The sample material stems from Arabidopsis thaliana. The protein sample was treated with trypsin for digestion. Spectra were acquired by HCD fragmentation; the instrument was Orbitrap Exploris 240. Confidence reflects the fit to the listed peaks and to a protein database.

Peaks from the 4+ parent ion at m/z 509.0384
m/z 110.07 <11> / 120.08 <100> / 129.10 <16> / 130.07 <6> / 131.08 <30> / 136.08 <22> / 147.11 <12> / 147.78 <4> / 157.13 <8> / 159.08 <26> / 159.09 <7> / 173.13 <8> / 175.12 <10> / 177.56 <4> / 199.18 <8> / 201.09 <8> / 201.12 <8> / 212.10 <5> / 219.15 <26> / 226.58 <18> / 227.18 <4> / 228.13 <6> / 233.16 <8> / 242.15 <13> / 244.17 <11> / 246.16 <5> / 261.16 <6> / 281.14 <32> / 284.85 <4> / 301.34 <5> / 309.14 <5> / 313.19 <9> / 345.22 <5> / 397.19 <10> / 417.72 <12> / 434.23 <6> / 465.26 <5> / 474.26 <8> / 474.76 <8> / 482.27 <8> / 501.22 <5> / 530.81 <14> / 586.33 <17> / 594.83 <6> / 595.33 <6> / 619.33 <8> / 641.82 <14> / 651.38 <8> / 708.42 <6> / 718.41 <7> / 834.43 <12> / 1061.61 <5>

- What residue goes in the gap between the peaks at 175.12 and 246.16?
  The spacing comes out at 71.04. That corresponds to alanine (A), residue mass 71.04.

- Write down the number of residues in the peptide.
  The peptide has 18 residues.

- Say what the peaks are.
  y(1) 175.12
y(2) 246.16
y(3) 345.22
y(5) 619.33
y(7) 834.43
y(7)^2+ 417.72
y(8)^2+ 474.26
y(9)^2+ 530.81
y(10)^2+ 594.83
y(11)^2+ 651.38
b(2) 159.08
y(4)-NH3 465.26
y(10)-NH3^2+ 586.33
a(2) 131.08
int. LS-CO 173.13
int. LL-CO 199.18
int. AE 201.09
int. LS 201.12
int. LL 227.18
int. LF-CO 233.16
int. LQ 242.15
int. LF 261.16
immonium H 110.07
immonium F 120.08
y(8)^2+ isotope 474.76

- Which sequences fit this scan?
  SAEALFLLQLLSQHHVAR
Match confidence: almost certain

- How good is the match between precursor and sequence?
  Calc. m/z 509.0377, error +1.3 ppm.

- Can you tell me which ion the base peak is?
  The signal at m/z 120.08 corresponds to immonium F, namely the immonium ion of phenylalanine.

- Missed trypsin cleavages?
  No.

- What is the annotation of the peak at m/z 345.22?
  The ion y(3) accounts for m/z 345.22: the last 3 residues (VAR), charge 1+.